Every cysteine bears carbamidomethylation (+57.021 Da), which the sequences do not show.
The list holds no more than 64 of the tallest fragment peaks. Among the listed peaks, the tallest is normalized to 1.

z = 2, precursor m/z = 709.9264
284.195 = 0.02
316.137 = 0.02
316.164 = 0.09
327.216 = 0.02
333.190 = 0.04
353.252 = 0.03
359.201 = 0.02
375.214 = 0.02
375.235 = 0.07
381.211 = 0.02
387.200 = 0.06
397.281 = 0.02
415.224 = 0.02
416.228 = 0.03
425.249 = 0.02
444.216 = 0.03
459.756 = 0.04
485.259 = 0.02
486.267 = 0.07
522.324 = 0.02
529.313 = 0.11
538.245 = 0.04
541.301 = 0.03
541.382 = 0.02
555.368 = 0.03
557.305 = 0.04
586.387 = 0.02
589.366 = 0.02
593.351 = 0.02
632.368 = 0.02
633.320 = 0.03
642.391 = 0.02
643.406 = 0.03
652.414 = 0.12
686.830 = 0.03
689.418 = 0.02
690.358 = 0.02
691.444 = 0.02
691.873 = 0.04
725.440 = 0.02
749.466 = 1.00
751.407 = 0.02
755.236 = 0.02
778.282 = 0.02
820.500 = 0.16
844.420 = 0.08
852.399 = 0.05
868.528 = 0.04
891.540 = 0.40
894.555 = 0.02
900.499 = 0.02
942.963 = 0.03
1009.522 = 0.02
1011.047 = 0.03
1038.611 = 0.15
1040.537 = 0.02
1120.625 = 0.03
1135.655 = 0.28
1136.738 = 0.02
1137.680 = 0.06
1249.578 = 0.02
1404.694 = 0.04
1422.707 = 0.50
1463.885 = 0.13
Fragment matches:
- b3, 284.195
- internal-PFA, 316.164
- y7(2+), 375.235
- internal-PFAA, 387.200
- y4-NH3, 425.249
- y5, 555.368
- y6, 652.414
- y7, 749.466
- y8, 820.500
- y9, 891.540
- y10, 1038.611
- y11, 1135.655
Suggested sequence: LGIPFAAPPLGPLR
Posterior probability: 99%
Modified residues: none
Theoretical neutral mass: 1417.8446 Da
Matched intensity: 53%
Backbone bonds with an ion: 7 of 13
Protein: Carboxylesterase 5A (Ces5a, Q6AW46)
Residues: 58-71
Species: Mus musculus
Neutral mass: 1417.838 Da
Residues whose order the peaks leave open: L1-I3, L10-R14

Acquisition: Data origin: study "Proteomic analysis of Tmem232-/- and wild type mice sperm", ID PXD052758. Sample source (organism): Mus musculus. Conditions of this sample: material: sperm from caudal epididymis; time: 8 weeks old; multiplexed genotypes: Tmem232 knockout and wild type. Digestion was done with trypsin. Analysis was carried out on timsTOF Pro. Processing: isotope clusters collapsed and converted to charge 1; other peaks left as measured.